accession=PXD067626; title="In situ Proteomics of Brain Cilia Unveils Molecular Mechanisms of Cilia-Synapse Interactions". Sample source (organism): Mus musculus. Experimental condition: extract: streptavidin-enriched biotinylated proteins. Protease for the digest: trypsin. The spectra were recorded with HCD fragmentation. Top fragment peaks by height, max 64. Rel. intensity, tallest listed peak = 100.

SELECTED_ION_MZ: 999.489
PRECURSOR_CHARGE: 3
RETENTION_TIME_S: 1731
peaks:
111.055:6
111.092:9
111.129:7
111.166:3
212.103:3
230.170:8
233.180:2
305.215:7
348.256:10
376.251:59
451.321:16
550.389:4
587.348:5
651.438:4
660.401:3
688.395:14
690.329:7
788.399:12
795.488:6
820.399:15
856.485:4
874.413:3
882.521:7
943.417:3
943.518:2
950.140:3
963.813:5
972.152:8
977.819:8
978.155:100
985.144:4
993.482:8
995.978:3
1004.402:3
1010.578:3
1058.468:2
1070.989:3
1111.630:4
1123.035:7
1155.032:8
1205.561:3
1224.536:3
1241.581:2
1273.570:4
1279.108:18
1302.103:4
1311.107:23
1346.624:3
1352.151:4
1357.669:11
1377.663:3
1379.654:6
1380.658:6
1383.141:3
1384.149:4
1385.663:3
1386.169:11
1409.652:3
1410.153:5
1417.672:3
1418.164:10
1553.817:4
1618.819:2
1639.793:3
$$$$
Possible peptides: unidentified